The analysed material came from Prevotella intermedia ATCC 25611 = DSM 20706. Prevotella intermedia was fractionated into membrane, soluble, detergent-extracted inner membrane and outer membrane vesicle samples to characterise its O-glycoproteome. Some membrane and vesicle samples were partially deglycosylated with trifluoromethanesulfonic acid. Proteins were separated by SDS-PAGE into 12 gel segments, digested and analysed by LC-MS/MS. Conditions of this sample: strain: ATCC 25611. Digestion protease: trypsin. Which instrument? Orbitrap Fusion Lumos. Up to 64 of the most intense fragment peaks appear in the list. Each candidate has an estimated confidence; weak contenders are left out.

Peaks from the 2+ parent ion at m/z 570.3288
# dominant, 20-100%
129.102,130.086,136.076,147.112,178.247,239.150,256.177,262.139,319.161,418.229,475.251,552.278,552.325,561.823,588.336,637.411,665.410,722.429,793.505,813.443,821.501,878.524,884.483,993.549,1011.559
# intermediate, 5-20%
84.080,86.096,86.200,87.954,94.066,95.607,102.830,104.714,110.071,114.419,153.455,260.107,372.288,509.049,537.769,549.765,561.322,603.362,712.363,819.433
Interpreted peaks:
mz,ion
147.112,y1 +K
262.139,y2 +D
319.161,y3 +G
418.229,y4 +V
475.251,y5 +G
588.336,y6 +L
813.443,y8 +PQ
884.483,y9 +A
256.177,b2 +VR
552.325,b5 +APQ
665.410,b6 +L
722.429,b7 +G
821.501,b8 +V
878.524,b9 +G
993.549,b10 +D
129.102,y1-H2O
130.086,y1-NH3
239.150,b2-NH3
637.411,a6
793.505,a8
561.322,precursor-H2O++
561.823,precursor-NH3++
84.080,imm(K-NH3)
86.096,imm(L/I)
Best candidate: VRAPQLGVGDK (0.99)
Error: -2.5 ppm
Share of listed intensity explained: 79%
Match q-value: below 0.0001
Residues the ladder does not order: V1-R2, P4-Q5